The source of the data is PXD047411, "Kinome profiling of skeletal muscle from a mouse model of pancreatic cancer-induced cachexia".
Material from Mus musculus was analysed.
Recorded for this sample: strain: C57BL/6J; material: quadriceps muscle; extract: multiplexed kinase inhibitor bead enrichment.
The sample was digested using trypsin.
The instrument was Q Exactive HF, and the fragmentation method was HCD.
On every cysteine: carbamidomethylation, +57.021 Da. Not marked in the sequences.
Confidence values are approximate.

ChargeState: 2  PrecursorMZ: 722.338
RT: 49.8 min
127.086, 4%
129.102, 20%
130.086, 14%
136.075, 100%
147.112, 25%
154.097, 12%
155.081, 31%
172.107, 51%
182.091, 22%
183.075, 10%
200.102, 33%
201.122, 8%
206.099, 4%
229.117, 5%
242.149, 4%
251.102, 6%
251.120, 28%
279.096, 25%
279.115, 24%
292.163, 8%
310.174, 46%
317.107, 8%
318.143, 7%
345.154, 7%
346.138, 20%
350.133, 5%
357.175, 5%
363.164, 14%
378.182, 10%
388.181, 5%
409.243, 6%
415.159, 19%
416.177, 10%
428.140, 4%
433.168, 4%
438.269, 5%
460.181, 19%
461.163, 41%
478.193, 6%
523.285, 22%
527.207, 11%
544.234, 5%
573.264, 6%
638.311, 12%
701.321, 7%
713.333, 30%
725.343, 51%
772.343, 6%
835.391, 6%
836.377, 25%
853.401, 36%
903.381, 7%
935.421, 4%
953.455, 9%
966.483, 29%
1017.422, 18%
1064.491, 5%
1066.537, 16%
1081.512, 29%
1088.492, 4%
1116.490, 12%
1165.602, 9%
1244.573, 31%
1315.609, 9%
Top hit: QAYDLQSDNVYK, 99%
Monoisotopic mass: 1442.6678 Da; Share of listed intensity explained: 79%; Protein: Nebulin (Neb, A0A571BF58); Measured neutral mass: 1442.661 Da
Peak assignments: 147.11 y1, 310.17 y2, 409.24 y3, 523.29 y4, 638.31 y5, 725.34 y6, 853.40 y7, 966.48 y8, 1081.51 y9, 1244.57 y10, 1315.61 y11, 200.10 b2, 363.16 b3, 478.19 b4, 129.10 y1-H2O, 130.09 y1-NH3, 292.16 y2-H2O, 835.39 y7-H2O, 836.38 y7-NH3, 1064.49 y9-NH3, 182.09 b2-H2O, 183.08 b2-NH3, 345.15 b3-H2O, 346.14 b3-NH3, 460.18 b4-H2O, 461.16 b4-NH3, 573.26 b5-H2O, 701.32 b6-H2O, 903.38 b8-H2O, 1017.42 b9-H2O, 1116.49 b10-H2O, 172.11 a2, 713.33 p-H2O^2, 201.12 DL-CO internal, 229.12 DL internal, 242.15 LQ internal, 251.10 YD-CO internal, 279.10 YD internal, 317.11 SDN internal, 350.13 AYD internal, 357.18 DLQ internal, 416.18 SDNV internal, 136.08 immonium Y